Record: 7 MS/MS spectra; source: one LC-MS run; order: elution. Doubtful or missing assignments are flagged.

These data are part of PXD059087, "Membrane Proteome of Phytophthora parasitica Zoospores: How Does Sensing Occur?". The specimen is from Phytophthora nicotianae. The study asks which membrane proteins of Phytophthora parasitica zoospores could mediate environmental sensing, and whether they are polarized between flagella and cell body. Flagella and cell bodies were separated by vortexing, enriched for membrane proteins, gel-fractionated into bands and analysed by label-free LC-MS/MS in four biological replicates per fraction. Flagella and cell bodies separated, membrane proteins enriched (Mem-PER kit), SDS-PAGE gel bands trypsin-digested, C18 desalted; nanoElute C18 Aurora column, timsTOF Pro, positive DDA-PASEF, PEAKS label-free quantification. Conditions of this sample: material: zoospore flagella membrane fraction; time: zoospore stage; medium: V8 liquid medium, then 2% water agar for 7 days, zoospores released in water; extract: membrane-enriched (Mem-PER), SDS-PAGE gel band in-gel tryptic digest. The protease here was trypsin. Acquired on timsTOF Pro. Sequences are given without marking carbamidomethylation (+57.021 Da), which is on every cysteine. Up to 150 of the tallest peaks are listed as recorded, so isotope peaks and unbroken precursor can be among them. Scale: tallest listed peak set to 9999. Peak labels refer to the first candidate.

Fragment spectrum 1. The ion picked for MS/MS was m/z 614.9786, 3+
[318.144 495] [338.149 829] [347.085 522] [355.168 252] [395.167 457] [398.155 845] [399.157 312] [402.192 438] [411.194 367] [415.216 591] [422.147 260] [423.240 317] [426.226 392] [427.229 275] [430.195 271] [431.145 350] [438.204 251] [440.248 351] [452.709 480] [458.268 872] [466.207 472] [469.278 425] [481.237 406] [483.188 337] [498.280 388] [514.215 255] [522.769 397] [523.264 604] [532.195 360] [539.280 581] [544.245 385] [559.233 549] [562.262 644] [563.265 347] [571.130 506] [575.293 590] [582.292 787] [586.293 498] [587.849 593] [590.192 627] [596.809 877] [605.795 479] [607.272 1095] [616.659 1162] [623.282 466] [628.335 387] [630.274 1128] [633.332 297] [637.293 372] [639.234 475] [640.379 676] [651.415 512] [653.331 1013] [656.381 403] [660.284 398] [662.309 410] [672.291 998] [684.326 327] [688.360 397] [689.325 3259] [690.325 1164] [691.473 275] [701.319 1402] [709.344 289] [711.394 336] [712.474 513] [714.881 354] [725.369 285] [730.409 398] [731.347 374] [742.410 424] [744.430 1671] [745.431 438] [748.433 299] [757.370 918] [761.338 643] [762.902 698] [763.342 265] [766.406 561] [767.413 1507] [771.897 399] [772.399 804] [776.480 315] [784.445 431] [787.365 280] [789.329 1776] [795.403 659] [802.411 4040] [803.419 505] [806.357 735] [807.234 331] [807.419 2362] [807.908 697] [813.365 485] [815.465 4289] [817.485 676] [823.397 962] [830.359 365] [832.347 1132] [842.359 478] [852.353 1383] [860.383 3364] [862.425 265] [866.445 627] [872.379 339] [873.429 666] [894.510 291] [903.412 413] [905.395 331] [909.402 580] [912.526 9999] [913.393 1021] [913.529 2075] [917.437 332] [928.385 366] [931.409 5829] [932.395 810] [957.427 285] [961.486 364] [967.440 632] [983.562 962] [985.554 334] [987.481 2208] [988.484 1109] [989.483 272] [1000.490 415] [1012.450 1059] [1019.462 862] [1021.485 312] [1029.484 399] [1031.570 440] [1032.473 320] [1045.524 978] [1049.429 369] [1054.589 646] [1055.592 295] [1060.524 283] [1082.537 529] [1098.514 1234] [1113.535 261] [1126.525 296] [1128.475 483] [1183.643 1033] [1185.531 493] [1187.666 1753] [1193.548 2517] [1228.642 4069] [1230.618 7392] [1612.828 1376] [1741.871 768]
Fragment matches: b7++ 395.167; internal ADDK 430.195; internal EADD 431.145; b9++ 466.207; b5 532.195; internal PAQ(deam)GQV 582.292; y13++ 656.381; b6 660.284; y7 744.430; y7 isotope 745.431; a7 761.338; b7 789.329; y8 815.465; b8-H2O 842.359; b8 860.383; y17-H2O++ 862.425; a9 903.412; y9 912.526; b9-H2O 913.393; y9 isotope 913.529; b9 931.409; y10 983.562; y11 1054.589; y11 isotope 1055.592; y12 1183.643; y16 1612.828; y17 1741.871
Suggested sequence: TEADDKEAAPAQ(deam)GQVALK, 0.60; alternatively TEADDKEAAPAQGQ(deam)VALK, 0.30
The doubt is over which residue is modified.

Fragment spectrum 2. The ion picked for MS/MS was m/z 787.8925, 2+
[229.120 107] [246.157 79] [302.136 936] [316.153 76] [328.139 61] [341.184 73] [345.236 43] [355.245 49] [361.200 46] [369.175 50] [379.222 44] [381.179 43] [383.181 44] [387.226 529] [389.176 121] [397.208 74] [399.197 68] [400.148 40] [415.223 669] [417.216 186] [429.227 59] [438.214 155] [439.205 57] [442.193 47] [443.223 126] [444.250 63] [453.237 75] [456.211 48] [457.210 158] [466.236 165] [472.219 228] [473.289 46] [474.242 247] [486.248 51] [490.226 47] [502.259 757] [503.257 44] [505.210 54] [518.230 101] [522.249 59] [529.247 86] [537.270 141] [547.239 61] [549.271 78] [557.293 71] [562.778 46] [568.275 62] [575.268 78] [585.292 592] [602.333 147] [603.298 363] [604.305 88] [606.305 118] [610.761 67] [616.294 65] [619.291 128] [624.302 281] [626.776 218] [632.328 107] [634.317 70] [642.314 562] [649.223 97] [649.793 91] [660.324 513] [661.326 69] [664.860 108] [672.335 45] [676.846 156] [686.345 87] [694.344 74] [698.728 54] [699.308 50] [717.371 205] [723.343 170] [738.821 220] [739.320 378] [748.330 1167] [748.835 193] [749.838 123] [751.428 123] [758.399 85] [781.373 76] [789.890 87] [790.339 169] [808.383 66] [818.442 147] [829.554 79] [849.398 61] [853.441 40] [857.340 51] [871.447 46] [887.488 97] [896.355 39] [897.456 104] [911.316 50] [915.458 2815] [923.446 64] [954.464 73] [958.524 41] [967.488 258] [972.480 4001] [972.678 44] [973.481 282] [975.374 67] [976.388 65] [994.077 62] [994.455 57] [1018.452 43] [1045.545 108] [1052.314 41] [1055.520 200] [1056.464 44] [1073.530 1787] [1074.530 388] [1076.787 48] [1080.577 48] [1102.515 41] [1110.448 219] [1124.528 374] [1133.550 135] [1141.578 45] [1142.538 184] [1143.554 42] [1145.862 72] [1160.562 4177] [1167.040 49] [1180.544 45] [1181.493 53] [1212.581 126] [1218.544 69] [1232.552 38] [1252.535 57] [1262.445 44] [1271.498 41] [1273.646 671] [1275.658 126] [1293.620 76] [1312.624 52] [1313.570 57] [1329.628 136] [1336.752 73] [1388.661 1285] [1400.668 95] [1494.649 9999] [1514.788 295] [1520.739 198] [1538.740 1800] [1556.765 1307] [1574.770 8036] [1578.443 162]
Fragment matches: internal DI 229.120; y2 246.157; b3 302.136; internal DIS 316.153; a4 387.226; b4-H2O 397.208; b4 415.223; y4 473.289; b5 502.259; y10++ 537.270; b6-H2O 585.292; y5 602.333; b6 603.298; b6 isotope 604.305; a7 632.328; b7-H2O 642.314; b7 660.324; b7 isotope 661.326; y8-H2O 897.456; y8 915.458; y9-H2O 954.464; y9 972.480; y9 isotope 973.481; y10-H2O 1055.520; y10 1073.530; y10 isotope 1074.530; y11-H2O 1142.538; y11 1160.562; y12 1273.646; b13 1329.628; y13 1388.661; b14 1400.668; parent 1574.770
Suggested sequence: SVDISTGPTDEQVAR, 0.99
Bond coverage: 10 of 14

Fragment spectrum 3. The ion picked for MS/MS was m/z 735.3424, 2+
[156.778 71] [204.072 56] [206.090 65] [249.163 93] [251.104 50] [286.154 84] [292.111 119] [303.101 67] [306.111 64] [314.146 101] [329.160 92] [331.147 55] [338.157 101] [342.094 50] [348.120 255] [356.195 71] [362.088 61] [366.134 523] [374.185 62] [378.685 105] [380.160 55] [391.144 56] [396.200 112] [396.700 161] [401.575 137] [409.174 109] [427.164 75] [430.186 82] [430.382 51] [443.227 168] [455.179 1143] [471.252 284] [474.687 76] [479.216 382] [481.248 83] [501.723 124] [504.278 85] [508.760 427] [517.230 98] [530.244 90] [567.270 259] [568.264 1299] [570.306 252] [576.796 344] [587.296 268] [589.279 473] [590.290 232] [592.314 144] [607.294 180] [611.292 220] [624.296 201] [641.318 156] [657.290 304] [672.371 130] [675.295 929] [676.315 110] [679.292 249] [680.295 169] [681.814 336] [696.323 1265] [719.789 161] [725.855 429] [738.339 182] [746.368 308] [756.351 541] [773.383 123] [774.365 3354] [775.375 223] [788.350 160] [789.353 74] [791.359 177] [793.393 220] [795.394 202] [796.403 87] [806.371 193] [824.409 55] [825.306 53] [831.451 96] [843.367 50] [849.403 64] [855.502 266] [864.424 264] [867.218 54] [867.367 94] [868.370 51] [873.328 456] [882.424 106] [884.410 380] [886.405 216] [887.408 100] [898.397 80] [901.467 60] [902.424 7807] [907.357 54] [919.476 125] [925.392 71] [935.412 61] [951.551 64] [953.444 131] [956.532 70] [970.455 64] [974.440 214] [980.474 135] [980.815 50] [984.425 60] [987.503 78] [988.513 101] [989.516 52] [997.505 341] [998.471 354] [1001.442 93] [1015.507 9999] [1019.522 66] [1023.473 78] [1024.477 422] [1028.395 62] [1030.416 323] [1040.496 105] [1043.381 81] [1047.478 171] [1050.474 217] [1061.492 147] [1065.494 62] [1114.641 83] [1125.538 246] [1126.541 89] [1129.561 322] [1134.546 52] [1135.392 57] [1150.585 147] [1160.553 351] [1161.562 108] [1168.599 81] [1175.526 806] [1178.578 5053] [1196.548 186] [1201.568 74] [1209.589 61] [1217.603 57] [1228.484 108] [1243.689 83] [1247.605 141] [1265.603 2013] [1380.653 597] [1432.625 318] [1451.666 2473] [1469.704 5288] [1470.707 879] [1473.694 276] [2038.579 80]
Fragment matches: internal YS 251.104; y3 292.111; b7++ 338.157; internal YSD-H2O 348.120; internal YSD 366.134; b8-H2O++ 378.685; y4 455.179; internal LYSD 479.216; b5 517.230; y5 568.264; b12-H2O++ 624.296; b7-H2O 657.290; b7 675.295; y6-NH3 679.292; y6-NH3 isotope 680.295; b13-H2O++ 681.814; y6 696.323; a8 746.368; b8-H2O 756.351; b8 774.365; b8 isotope 775.375; y7 795.394; y7 isotope 796.403; y8-H2O 864.424; y8 882.424; b9-H2O 884.410; b9 902.424; b10-H2O 997.505; b10-NH3 998.471; b10 1015.507; y10-NH3 1023.473; y10 1040.496; a11 1150.585; b11-H2O 1160.553; b11-H2O isotope 1161.562; b11 1178.578; b12-H2O 1247.605; b12 1265.603; b13 1380.653
Suggested sequence: KADDSASVQLYSDA, 0.99
Bond coverage: 10 of 13

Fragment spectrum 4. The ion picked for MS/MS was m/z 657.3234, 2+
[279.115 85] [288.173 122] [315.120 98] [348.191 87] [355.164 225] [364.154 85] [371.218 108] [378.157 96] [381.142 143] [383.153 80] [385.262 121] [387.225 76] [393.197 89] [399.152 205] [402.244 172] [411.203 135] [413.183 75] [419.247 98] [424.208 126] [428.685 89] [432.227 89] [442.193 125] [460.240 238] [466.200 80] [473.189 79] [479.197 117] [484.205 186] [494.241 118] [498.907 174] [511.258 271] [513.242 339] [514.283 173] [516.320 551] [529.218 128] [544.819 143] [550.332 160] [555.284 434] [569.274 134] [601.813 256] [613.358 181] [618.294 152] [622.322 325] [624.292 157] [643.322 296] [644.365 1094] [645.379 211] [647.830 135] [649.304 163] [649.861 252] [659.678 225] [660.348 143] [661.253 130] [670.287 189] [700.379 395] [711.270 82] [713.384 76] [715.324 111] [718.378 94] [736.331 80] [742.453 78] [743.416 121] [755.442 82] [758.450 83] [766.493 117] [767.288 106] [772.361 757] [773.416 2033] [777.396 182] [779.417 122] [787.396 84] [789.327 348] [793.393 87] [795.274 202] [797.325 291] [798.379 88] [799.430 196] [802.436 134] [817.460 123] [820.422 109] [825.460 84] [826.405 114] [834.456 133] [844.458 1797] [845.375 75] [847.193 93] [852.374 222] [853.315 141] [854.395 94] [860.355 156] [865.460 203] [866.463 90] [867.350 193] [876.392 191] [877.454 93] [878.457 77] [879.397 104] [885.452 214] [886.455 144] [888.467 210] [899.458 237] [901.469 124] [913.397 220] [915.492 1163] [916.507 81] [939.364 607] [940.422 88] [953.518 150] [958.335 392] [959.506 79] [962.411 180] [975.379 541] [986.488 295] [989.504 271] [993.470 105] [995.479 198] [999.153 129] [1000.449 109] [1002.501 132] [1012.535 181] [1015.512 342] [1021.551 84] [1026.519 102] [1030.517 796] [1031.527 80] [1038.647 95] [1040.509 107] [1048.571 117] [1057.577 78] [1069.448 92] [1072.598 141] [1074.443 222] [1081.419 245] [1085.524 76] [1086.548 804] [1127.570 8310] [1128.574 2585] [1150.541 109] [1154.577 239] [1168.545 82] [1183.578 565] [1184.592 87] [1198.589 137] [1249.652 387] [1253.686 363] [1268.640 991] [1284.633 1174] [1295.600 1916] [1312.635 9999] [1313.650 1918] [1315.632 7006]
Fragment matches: internal APDA 355.164; b4-H2O 381.142; b4 399.152; internal PDAAE 484.205; y4 516.320; y10-H2O++ 555.284; y5 644.365; y6 773.416; y7 844.458; y8 915.492; y9 1030.517; y9 isotope 1031.527; y10 1127.570; y10 isotope 1128.574
Suggested sequence: DAPDAAEQIQ(deam)VR, 0.65; alternatively DAPDAAEQ(deam)IQVR, 0.25
The doubt is over which residue is modified.

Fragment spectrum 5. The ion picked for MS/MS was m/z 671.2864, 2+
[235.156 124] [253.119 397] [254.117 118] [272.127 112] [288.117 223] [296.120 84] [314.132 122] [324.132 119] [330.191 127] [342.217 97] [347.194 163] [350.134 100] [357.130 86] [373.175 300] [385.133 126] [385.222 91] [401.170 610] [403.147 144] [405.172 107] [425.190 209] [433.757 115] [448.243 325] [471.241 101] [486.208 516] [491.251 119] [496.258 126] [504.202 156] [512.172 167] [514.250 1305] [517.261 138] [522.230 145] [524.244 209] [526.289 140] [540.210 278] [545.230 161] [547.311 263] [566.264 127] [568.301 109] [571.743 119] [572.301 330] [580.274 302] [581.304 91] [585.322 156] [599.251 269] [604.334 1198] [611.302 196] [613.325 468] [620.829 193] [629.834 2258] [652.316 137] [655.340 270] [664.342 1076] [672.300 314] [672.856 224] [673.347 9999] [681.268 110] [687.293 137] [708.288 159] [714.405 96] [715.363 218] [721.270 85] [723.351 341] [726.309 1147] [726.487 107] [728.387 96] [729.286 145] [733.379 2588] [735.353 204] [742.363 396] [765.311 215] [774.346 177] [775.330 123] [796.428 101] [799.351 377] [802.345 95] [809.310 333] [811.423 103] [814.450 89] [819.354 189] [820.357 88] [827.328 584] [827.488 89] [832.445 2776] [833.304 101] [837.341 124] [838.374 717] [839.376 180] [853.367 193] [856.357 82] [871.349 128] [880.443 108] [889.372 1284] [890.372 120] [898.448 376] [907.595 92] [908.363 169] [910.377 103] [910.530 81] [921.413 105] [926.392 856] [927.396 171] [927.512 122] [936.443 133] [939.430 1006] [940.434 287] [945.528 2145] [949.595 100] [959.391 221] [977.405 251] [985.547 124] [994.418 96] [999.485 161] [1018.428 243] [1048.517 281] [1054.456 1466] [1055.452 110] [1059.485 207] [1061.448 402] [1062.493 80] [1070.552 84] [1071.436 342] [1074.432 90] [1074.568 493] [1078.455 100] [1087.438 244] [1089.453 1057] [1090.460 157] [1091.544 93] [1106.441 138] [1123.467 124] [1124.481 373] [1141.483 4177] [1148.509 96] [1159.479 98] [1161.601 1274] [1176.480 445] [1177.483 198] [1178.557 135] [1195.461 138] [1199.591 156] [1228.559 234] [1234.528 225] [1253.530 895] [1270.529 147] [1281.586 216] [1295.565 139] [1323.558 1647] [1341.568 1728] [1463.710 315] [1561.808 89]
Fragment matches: y2 253.119; b3 288.117; internal DAH 324.132; b4-H2O 385.133; b4 403.147; internal AHVY 471.241; b5 504.202; b10++ 545.230; y5 652.316; y6 723.351; b8-H2O 809.310; b8 827.328; y7 838.374; y7 isotope 839.376; b9-H2O 908.363; y8-H2O 921.413; b9 926.392; b9 isotope 927.396; y8 939.430; y8 isotope 940.434; y9 1054.456; y9 isotope 1055.452; b10-H2O 1071.436; b10 1089.453; b10 isotope 1090.460; y10-H2O 1123.467; y10 1141.483; b11 1176.480; b11 isotope 1177.483; y11 1270.529; parent 1341.568
Suggested sequence: AESDTDAHVYSF, 0.99
Bond coverage: 11 of 11

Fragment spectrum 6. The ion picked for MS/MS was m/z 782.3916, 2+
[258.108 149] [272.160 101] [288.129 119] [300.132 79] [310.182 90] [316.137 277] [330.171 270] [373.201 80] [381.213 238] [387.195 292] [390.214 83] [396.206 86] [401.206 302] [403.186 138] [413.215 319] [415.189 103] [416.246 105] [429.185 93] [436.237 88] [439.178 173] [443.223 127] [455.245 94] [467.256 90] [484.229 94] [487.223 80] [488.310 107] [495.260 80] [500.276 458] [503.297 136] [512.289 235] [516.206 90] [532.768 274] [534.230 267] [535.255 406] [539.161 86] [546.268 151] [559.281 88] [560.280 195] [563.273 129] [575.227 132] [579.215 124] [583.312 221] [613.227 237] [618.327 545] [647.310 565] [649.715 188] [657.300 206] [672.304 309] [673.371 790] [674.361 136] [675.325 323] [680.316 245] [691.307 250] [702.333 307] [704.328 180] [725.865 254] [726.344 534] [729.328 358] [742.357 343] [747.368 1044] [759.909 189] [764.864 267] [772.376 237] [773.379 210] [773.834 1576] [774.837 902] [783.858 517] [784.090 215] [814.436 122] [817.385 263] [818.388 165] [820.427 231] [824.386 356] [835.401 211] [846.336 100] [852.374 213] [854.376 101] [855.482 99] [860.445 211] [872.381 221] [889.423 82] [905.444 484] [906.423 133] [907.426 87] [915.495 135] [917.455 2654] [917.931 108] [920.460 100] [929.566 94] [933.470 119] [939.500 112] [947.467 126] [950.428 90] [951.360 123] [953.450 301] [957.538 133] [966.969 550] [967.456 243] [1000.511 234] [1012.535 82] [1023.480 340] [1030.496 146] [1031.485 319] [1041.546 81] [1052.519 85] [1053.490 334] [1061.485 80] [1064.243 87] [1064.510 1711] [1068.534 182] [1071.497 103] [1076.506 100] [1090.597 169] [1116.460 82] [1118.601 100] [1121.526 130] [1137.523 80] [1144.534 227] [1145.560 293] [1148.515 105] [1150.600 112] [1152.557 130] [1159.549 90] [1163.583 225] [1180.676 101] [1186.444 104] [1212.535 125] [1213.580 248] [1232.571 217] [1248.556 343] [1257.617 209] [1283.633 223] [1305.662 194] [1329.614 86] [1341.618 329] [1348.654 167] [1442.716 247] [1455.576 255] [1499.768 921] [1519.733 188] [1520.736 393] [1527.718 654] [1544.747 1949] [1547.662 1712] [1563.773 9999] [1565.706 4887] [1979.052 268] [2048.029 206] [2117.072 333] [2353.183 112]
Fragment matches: b3 330.171; b4 401.206; b5 500.276; y4 503.297; y9++ 532.768; b6-CH4SO 583.312; y5 618.327; b6 647.310; y12++ 675.325; b7 704.328; y6 747.368; y7 860.445; y9-CH4SO 1000.511; b10 1061.485; y9 1064.510; y10-H2O 1145.560; b11 1148.515; y10 1163.583; parent 1563.773
Suggested sequence: ITDAVM(ox)GIEDSLQR, 0.99
Bond coverage: 10 of 13

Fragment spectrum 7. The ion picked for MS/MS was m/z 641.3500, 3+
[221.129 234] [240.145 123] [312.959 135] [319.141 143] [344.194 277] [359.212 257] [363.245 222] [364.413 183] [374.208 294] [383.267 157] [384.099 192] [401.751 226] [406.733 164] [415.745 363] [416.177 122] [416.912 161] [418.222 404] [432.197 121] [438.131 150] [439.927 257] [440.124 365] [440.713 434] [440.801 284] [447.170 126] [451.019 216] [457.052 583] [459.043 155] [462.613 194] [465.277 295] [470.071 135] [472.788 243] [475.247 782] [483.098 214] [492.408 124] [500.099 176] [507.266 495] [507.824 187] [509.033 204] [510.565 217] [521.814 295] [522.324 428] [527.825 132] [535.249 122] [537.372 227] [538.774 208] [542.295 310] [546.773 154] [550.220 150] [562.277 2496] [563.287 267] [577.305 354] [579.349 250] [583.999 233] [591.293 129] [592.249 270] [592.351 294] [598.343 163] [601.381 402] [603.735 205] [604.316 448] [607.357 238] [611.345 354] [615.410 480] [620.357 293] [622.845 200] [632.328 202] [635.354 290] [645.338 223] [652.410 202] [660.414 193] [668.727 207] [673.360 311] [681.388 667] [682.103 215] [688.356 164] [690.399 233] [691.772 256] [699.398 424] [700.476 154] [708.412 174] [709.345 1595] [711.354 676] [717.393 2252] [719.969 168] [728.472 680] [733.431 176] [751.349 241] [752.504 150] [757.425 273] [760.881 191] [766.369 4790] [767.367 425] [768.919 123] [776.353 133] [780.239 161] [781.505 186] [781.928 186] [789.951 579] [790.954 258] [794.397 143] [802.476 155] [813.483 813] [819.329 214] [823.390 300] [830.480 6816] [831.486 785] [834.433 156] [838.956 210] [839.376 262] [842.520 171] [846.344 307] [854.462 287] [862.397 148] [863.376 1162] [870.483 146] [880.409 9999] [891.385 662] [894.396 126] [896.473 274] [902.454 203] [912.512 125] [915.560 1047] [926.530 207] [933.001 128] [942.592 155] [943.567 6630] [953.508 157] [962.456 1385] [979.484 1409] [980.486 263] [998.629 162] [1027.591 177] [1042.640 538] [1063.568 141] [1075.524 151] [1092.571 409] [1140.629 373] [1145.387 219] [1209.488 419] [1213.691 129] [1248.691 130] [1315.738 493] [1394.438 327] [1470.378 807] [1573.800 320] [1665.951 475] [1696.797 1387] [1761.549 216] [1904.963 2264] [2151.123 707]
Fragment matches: internal NGF 319.141; b3 344.194; internal YPI 374.208; b7-H2O++ 406.733; b7++ 415.745; y3 418.222; y8-NH3++ 432.197; y8++ 440.713; y4 475.247; b4 507.266; b9++ 521.814; y5 562.277; b11-H2O++ 598.343; b5 604.316; b11++ 607.357; parent-H2O+++ 635.354; y13-H2O++ 699.398; y13++ 708.412; y6 709.345; b6 717.393; y7 766.369; y7 isotope 767.367; b7 830.480; b7 isotope 831.486; y8-H2O 862.397; y8-NH3 863.376; y8 880.409; b8-NH3 926.530; b8 943.567; y9-NH3 962.456; y9 979.484; y9 isotope 980.486; b9 1042.640; y10-NH3 1075.524; y10 1092.571; b11 1213.691
Suggested sequence: TNKYPIILVNGFSGWGR, 0.99
Bond coverage: 12 of 16